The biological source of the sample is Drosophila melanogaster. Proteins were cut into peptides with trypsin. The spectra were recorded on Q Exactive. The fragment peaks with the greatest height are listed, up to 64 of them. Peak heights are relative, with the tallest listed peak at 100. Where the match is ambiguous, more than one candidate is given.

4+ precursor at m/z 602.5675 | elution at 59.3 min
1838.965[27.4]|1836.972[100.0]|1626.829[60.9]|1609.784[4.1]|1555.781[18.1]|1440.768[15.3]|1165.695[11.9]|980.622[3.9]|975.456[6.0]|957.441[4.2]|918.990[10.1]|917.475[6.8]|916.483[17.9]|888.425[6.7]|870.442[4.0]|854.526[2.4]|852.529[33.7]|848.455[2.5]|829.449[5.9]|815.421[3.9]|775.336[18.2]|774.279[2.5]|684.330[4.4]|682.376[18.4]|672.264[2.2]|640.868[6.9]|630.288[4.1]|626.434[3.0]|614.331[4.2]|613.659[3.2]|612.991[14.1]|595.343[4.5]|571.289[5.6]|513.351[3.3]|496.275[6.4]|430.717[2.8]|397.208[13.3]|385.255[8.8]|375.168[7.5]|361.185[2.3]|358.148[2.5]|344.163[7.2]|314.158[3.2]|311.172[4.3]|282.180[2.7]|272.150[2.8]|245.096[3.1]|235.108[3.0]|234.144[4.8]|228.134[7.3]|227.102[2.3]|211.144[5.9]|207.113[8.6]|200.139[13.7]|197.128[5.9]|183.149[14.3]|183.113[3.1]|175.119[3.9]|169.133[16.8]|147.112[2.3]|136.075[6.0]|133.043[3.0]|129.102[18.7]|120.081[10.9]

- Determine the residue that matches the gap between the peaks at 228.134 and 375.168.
  Gap of 147.034 observed, consistent with residue mass 147.035 for methionine (M) with oxidation.

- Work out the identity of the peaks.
    133.043 imm. C(cam)
  169.133 PV-CO internal
  175.119 y1
  183.149 PI-CO internal
  197.128 PV internal
  200.139 a2
  211.144 PI internal
  227.102 PE internal
  228.134 b2
  245.096 M[+15.9949]P internal
  282.180 PIA internal
  311.172 b3-CH4SO
  344.163 M[+15.9949]PV internal
  375.168 b3
  385.255 y3
  513.351 y4
  571.289 b5
  612.991 y16+++
  626.434 y5
  640.868 y11++
  672.264 PIADC[+57.0215]D internal
  852.529 y7
  918.990 y16++
  980.622 y8
  1165.695 y10
  1440.768 y12
  1555.781 y13
  1609.784 y14-NH3
  1626.829 y14
  1836.972 y16

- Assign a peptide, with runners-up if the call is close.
  NLM[+15.9949]PVPIADC[+57.0215]DGQKPEIKPIR - 99%
Probable co-eluting peptide: KTVNDC[+57.0215]GISFSVVYSK (3+), giving y1 147.112, y2 234.144, y3 397.208, y4 496.275, y5 595.343, y6 682.376, b7 775.336, y7 829.449, b8 888.425, b9 975.456